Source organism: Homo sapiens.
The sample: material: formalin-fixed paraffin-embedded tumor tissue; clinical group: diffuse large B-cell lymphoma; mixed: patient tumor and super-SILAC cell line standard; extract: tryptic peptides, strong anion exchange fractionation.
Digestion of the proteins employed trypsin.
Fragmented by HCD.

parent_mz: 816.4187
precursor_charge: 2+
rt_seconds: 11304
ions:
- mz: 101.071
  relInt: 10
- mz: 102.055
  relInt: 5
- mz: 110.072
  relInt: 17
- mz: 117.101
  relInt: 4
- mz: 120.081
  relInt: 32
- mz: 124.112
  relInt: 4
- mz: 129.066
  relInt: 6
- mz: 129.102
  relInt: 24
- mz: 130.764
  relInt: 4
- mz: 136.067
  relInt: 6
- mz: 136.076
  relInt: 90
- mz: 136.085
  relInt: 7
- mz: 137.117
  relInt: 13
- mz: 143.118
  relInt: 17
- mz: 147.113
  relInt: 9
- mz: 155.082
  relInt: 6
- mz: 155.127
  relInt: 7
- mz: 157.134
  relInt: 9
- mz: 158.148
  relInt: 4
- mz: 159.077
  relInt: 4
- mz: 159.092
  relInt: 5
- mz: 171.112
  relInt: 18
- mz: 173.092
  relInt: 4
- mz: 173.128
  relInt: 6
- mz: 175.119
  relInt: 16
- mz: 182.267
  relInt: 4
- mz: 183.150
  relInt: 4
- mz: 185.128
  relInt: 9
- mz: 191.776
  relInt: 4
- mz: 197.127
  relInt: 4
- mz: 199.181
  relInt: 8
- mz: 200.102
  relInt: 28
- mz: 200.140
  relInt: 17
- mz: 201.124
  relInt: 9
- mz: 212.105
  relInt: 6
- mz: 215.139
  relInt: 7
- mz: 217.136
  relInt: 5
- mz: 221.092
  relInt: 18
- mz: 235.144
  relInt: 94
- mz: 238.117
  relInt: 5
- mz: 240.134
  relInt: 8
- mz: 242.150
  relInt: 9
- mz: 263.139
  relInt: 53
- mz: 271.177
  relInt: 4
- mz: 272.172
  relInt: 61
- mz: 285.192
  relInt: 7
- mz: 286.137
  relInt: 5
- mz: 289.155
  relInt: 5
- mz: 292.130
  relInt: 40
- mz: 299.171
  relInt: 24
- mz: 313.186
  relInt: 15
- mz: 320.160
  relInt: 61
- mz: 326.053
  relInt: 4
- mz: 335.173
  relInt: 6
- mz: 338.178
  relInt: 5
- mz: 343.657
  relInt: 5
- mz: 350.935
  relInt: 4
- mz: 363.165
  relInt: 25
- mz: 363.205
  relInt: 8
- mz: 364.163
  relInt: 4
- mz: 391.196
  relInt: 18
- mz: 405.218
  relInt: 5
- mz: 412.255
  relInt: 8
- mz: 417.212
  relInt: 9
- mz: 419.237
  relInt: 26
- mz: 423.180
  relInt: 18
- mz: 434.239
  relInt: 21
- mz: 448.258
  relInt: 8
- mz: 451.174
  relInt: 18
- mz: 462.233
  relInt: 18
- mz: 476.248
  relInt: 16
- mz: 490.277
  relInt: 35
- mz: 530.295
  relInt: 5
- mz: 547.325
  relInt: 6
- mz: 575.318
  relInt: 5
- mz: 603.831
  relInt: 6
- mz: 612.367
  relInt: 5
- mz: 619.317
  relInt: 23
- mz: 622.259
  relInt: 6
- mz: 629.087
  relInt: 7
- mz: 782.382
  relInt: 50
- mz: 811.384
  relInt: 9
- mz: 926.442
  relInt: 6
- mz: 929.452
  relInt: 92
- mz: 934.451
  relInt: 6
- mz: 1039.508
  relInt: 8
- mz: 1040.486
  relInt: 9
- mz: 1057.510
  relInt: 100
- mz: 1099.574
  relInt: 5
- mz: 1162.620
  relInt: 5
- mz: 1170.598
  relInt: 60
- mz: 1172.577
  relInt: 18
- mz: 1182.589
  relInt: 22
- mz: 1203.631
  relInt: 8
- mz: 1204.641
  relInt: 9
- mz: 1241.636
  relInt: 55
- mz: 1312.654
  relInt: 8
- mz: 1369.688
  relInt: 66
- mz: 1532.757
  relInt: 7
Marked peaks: 175.119: y1 | 272.172: y2 | 419.237: y3 | 490.277: y4 | 619.317: y5 | 782.382: y6 | 929.452: y7 | 1057.510: y8 | 1170.598: y9 | 1241.636: y10 | 1369.688: y12 | 1532.757: y13 | 263.139: b2 | 320.160: b3 | 391.196: b4 | 462.233: b5 | 575.318: b6 | 1039.508: y8-H2O | 1040.486: y8-NH3 | 235.144: a2 | 363.205: a4 | 434.239: a5 | 547.325: a6 | 129.066: internal GA | 157.134: internal AL-CO | 185.128: internal AL | 200.102: internal GAA | 221.092: internal YG | 242.150: internal LQ | 292.130: internal YGA | 313.186: internal ALQ | 363.165: internal YGAA | 101.071: immonium Q | 102.055: immonium E | 120.081: immonium F | 136.076: immonium Y
Candidate: VYGAALQFYEAFPR
Estimated probability: 99%
Molecular formula: C79H110N18O20; Monoisotopic mass: 1630.8144 Da; Bonds covered: 13 of 13; Species: Homo sapiens; Stretches of unproven order: none